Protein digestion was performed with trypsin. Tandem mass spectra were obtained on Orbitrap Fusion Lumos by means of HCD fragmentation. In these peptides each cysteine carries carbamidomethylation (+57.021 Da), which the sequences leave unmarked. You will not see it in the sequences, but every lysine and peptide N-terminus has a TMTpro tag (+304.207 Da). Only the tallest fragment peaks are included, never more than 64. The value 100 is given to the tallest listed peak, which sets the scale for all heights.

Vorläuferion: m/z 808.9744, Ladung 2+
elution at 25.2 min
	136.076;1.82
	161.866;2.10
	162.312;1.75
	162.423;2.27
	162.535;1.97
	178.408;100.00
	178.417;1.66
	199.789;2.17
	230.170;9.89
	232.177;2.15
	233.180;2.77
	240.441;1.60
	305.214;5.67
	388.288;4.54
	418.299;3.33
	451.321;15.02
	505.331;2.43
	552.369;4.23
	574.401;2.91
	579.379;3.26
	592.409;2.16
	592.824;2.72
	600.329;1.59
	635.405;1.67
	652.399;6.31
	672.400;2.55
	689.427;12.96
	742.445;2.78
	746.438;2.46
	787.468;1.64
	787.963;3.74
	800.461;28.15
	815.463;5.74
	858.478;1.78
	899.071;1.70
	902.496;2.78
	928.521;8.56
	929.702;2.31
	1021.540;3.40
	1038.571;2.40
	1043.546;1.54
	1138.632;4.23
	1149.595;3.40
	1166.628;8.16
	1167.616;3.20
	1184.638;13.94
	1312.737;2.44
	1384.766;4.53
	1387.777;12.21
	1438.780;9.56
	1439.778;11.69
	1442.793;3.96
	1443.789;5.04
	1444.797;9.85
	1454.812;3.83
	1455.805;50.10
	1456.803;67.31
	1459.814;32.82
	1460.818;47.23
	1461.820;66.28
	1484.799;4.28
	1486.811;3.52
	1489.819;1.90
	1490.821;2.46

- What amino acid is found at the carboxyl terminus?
  K = lysine.

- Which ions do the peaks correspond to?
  [(451.321, "y1"), (579.379, "y2"), (742.445, "y3"), (928.521, "y4"), (1043.546, "y5"), (600.329, "y6^2"), (418.299, "b1"), (574.401, "b2"), (689.427, "b3"), (1038.571, "b5"), (1166.628, "b6"), (672.400, "b3-NH3"), (858.478, "b4-NH3"), (1021.540, "b5-NH3"), (1149.595, "b6-NH3"), (1138.632, "a6"), (800.461, "precursor-NH3^2"), (136.076, "Y immonium"), (305.214, "intact tag")]

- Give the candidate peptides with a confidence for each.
  1. IRDWYQK (very high, 99%)

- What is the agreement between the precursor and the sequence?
  The error is +0.7 ppm relative to the theoretical m/z of 808.9739.

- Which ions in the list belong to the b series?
  b1, b2, b3, b5 and b6.